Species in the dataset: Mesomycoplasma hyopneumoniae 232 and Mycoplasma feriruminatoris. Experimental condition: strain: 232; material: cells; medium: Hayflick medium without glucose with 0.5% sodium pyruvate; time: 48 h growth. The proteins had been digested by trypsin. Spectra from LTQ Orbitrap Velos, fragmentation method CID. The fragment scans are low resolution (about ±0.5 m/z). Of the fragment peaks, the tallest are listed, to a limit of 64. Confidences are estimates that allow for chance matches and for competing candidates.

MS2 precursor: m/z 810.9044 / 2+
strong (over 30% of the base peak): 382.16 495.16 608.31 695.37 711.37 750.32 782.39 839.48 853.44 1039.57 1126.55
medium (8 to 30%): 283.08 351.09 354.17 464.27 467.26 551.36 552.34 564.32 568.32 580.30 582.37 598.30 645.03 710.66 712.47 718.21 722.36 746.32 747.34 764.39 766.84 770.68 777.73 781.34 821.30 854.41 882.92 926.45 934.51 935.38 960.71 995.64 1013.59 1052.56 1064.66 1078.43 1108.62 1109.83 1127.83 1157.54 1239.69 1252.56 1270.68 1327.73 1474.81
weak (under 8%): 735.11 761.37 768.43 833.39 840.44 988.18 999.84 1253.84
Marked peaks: y3 (351.09) | y4 (464.27) | y5 (551.36) | y6 (608.31) | y7 (695.37) | y8 (782.39) | y9 (853.44) | y10 (1039.57) | y11 (1126.55) | y12 (1239.69) | b3 (283.08) | b4 (382.16) | b5 (495.16) | b6 (582.37) | b7 (768.43) | b8 (839.48) | b9 (926.45) | b10 (1013.59) | b12 (1157.54) | b13 (1270.68) | b14 (1327.73) | b15 (1474.81) | y8-H2O (764.39) | y11-H2O (1108.62) | b6-H2O (564.32) | b7-H2O (750.32) | b8-H2O (821.30) | b11-H2O (1052.56) | b13-H2O (1252.56) | a4 (354.17) | a5 (467.26) | b8 isotope (840.44) | y9 isotope (854.41)
Sequence: [-17.0265]-QGNVISWASSGSIGFK [secure]
Modified residues: cyclisation to pyroglutamate on the N-terminus; Formula: C73H109N19O23; Error: -0.1 ppm; Cleavages seen: 13 of 15; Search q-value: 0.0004; Protein match: Small ribosomal subunit protein uS11 (rpsK, Q601J0); Location: 38-53; Taxon: Mesomycoplasma hyopneumoniae; Order not fixed by the main ion series: Q1-N3